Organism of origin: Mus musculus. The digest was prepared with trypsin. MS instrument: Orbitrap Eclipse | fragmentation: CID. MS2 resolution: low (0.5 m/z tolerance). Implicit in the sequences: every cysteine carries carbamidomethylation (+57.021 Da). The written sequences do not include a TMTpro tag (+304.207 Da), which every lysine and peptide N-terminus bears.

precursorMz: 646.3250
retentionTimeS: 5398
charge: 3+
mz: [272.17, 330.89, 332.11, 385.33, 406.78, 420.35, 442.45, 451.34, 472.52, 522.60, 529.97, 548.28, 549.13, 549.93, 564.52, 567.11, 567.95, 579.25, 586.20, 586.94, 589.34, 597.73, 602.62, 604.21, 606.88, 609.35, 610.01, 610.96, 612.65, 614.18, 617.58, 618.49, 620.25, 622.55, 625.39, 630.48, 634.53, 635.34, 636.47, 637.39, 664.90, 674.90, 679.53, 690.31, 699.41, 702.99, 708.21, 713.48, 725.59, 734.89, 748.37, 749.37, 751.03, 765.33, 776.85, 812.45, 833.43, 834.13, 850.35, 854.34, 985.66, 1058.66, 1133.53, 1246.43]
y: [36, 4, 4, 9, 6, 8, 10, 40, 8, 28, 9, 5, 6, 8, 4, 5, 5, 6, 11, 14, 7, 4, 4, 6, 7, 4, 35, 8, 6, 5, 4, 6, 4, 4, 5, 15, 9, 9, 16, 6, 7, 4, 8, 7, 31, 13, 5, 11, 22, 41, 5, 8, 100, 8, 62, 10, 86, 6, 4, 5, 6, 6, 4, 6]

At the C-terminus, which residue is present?
Arginine, R.

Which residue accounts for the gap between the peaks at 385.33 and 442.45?
The residue matching the gap of 57.12 is glycine (G), residue mass 57.02.

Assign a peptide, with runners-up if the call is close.
DPPVVDCTCFGLPR [99%]

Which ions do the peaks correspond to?
272.17 → y2
385.33 → y3
420.35 → b1
442.45 → y4
589.34 → y5
674.90 → b9^2
713.48 → b4
748.37 → b10^2
749.37 → y6
776.85 → b11^2
812.45 → b5
833.43 → b12^2
850.35 → y7

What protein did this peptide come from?
Vesicular glutamate transporter 1 (Slc17a7, Q3TXX4), residues 48 to 61.

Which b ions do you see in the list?
b1, b4, b5, b9, b10, b11 and b12.

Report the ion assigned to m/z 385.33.
The signal at m/z 385.33 is annotated y3: the last 3 residues (LPR), charge 1+.

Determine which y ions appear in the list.
y2, y3, y4, y5, y6 and y7.